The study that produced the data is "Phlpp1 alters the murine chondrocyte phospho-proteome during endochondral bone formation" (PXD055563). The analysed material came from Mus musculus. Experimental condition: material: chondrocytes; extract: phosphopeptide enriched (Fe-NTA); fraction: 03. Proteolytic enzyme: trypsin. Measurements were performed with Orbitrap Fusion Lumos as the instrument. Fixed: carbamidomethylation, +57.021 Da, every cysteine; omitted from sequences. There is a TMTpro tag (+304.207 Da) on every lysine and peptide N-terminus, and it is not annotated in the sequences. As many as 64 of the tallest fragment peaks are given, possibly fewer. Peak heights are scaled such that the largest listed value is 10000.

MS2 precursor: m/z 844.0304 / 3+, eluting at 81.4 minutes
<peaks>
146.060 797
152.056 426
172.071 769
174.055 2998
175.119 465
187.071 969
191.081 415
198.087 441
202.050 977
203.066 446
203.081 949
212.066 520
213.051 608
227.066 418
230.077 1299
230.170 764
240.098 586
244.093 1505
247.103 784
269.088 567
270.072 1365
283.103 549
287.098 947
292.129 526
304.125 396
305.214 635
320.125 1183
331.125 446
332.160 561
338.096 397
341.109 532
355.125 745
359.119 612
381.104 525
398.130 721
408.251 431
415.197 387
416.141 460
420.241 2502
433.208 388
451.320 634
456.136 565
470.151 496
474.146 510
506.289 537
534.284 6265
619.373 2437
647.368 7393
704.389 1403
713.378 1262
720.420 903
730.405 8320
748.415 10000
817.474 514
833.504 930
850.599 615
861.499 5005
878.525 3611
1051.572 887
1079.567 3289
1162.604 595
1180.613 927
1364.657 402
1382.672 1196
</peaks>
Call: DNLTLW(diox)TSDQQDDDGGEGNN (90%)
Mods: dioxidation on W6
Chemical formula: C95[13C]7H153N27[15N]2O46
Matched intensity: 72%
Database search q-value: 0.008
Species: Mus musculus
Interpreted peaks:
172.071 → internal-GN
187.071 → internal-GE
203.066 → internal-SD
230.077 → y2-NH3
244.093 → internal-DQ
247.103 → y2
287.098 → y3-NH3
292.129 → internal-W(diox)T-CO
304.125 → y3
305.214 → intact tag
320.125 → internal-W(diox)T
331.125 → internal-SDQ
332.160 → internal-LW(diox)
359.119 → internal-QDD
415.197 → internal-TLW(diox)-H2O
416.141 → y4-NH3
420.241 → b1
433.208 → internal-TLW(diox)
474.146 → internal-QDDD
506.289 → a2
534.284 → b2
619.373 → a3
647.368 → b3
720.420 → a4
730.405 → b4-H2O
748.415 → b4
833.504 → a5
861.499 → b5
1051.572 → a6
1079.567 → b6
1162.604 → b7-H2O
1180.613 → b7
1364.657 → b9-H2O
1382.672 → b9